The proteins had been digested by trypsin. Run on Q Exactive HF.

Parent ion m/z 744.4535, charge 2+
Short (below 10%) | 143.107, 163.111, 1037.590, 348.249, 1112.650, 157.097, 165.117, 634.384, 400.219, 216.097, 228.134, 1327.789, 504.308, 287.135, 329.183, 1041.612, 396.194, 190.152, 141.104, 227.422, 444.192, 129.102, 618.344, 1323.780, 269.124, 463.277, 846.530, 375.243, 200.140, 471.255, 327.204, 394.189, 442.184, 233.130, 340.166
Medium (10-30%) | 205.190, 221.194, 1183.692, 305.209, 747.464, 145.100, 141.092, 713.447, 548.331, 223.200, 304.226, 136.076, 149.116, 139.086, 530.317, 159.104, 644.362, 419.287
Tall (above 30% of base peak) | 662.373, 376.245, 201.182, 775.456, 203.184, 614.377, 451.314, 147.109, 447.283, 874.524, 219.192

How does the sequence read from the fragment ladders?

A precursor at m/z 744.4535 with charge 2+ means a neutral mass of 1486.892 Da.

Reading the y ions from the C-terminus, with water plus a proton (19.018) as the start:
y1 451.314: +432.296 = K(+304.21)
y2 614.377: +163.063 = Y
y3 713.447: +99.070 = V
y? 1041.612: +328.165 = unidentified residues
y? 1112.650: +71.038 = A
The whole peptide (MH+) lies 375.25 above the last y ion, matching A with the terminal +304.21

b series (read from the N-terminus; start 1.007, a proton):
b1 376.245: +375.238 = A with the terminal +304.21
b2 447.283: +71.038 = A
b3 548.331: +101.048 = T
b4 662.373: +114.042 = N
b5 775.456: +113.083 = L/I
b6 874.524: +99.068 = V
b7 1037.590: +163.066 = Y
Beyond the last b ion, up to the whole peptide (MH+, less water): 432.30 = K(+304.21)

The assignment is [+304.2054]-AATNIVYK[+304.2054], and calculation gives its mass as 1486.897 Da. These steps cannot tell L from I.

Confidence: 0.99
Fragment matches:
* 451.31 = y1
* 614.38 = y2
* 713.45 = y3
* 1041.61 = y6
* 1112.65 = y7
* 376.25 = b1
* 447.28 = b2
* 548.33 = b3
* 662.37 = b4
* 775.46 = b5
* 874.52 = b6
* 1037.59 = b7
* 530.32 = b3-18
* 644.36 = b4-18
* 348.25 = a1
* 419.29 = a2
* 747.46 = a5
* 846.53 = a6
* 200.14 = int NI-28
* 216.10 = int TN
* 228.13 = int NI
* 269.12 = int ATN-18
* 287.14 = int ATN
* 400.22 = int ATNI
* 136.08 = immonium Y
* 305.21 = whole tag